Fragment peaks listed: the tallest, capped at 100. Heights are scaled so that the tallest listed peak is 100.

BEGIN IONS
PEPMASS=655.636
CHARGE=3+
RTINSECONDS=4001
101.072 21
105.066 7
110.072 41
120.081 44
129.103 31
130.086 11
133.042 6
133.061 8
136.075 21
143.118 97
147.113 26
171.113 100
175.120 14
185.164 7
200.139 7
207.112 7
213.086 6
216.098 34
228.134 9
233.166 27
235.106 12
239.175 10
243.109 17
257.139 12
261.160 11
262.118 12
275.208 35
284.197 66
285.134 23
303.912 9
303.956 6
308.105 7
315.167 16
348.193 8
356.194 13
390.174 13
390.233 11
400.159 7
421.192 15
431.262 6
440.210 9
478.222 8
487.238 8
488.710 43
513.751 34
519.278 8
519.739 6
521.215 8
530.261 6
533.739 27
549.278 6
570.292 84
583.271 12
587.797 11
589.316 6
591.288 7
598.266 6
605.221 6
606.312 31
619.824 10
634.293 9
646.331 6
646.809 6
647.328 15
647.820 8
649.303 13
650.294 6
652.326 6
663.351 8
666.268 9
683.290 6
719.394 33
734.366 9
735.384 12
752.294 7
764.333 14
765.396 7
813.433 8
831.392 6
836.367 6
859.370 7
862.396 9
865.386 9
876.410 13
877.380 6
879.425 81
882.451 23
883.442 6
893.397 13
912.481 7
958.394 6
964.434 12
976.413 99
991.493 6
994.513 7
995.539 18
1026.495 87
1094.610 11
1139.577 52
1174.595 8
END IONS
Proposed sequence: FNQMLNQIPN(deam)DYHSSR
Chance of being right: 0.40
Measured neutral mass: 1963.886 Da
Ions assigned:
101.07 imm(Q)
110.07 imm(H)
120.08 imm(F)
136.08 imm(Y)
175.12 y(1)
262.12 b(2)
390.17 b(3)
488.71 y(8)^2+
521.22 b(4)
634.29 b(5)
649.30 y(5)
764.33 y(6)
859.37 b(7)-NH3
876.41 b(7)
958.39 y(8)-H2O
976.41 y(8)

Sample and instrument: The sample under study is from Mus musculus. Experimental condition: genotype: wild type; health: healthy. Proteins were proteolysed with trypsin. Setup: Q Exactive HF-X, HCD.